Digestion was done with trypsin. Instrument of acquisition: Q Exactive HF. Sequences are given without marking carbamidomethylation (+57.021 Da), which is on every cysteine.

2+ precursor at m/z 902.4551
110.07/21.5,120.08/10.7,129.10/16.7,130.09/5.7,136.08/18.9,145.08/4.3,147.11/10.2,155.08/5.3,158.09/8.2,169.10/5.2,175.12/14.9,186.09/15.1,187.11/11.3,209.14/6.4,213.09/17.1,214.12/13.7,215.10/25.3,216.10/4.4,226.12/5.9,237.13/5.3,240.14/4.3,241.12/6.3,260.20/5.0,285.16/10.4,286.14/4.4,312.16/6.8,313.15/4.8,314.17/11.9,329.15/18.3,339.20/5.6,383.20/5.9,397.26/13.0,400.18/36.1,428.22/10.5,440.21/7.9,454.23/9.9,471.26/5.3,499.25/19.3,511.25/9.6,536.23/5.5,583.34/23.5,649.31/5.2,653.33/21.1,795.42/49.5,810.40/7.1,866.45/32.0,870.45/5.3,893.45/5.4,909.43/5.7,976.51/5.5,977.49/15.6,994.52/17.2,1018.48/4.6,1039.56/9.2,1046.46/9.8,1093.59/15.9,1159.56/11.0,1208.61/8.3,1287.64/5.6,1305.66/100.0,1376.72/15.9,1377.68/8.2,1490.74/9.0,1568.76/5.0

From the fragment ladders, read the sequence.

For the precursor at m/z 902.4551 in charge state 2+, the neutral mass is 1802.896 Da.

y series from the C-terminal end, starting value H2O + H+ (19.018):
y1 147.11: +128.09 = K
y2 260.20: +113.09 = L/I
y3 397.26: +137.06 = H
y4 583.34: +186.08 = W
y6 795.42: +212.08 = perhaps D + P (order unknown)
y7 866.45: +71.03 = A
y8 994.52: +128.07 = Q
y9 1093.59: +99.07 = V
y10 1208.61: +115.02 = D
y11 1305.66: +97.05 = P
y12 1376.72: +71.06 = A
y13 1490.74: +114.02 = N
Final y -> MH+: 313.16 = residues left unassigned

Starting from a proton (1.007), the b series reads from the N-terminus:
b2 215.10: +214.09 = perhaps D + V (order unknown)
b3 314.17: +99.07 = V
b4 428.22: +114.05 = N
b5 499.25: +71.03 = A
b? 810.40: +311.15 = residues left unassigned

Reading, N- to C-terminus: [gap 214.09]VNAPDVQA[gap 212.08]WHLK (unresolved stretches are given as masses). L is written for L/I.

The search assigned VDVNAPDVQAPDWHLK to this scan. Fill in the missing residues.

- VD: calculated 214.095, observed 214.09
- PD: calculated 212.080, observed 212.08
Total: 1802.895 Da calculated, 1802.896 Da from the precursor.

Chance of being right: 0.99
Peaks accounted for:
110.07  imm(H)
129.10  y1-H2O
130.09  y1-NH3
147.11  y1
158.09  int. NA-CO
169.10  int. AP
186.09  int. NA
187.11  a2
213.09  int. PD
214.12  int. VN
215.10  b2
260.20  y2
285.16  int. VNA
312.16  int. PDV
314.17  b3
329.15  int. DVN
383.20  int. APDV
397.26  y3
400.18  int. DVNA
428.22  b4
440.21  int. PDVQ
499.25  b5
511.25  int. PDVQA
536.23  int. PDWH
583.34  y4
649.31  int. PDWHL
653.33  y11++
795.42  y6
810.40  b8
866.45  y7
893.45  precursor-H2O++
976.51  y8-H2O
977.49  y8-NH3
994.52  y8
1093.59  y9
1208.61  y10
1287.64  y11-H2O
1305.66  y11
1376.72  y12
1490.74  y13